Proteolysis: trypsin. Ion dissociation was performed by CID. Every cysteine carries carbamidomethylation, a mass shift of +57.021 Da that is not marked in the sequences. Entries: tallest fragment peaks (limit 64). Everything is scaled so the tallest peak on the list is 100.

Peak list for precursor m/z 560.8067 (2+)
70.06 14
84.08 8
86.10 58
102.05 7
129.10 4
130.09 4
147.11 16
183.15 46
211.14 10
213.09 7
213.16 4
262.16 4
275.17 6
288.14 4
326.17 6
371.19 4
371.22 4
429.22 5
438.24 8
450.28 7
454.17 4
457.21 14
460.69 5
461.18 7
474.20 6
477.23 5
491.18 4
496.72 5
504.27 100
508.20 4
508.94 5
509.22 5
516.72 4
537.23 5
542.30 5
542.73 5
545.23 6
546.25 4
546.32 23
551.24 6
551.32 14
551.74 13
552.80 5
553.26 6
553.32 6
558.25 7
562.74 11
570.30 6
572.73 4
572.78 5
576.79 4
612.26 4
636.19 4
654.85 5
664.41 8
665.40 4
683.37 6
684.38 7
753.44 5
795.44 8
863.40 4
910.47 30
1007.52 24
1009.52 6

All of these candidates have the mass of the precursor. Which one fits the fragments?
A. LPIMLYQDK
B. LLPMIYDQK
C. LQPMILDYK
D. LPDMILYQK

It is D, LPDMILYQK. Ion types: b and y; matched: 6 for A, 5 for B, 3 for C and 14 for D.

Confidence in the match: 99%
Assignments:
70.06: Imm-P
84.08: Imm-K-NH3
86.10: Imm-L/I
129.10: y1-H2O
130.09: y1-NH3
147.11: y1
183.15: a2
211.14: b2
213.09: int PD
275.17: y2
326.17: b3
438.24: y3
457.21: b4
504.27: y8 2+
542.30: a5
551.32: y4
570.30: b5
664.41: y5
683.37: b6
795.44: y6
910.47: y7
1007.52: y8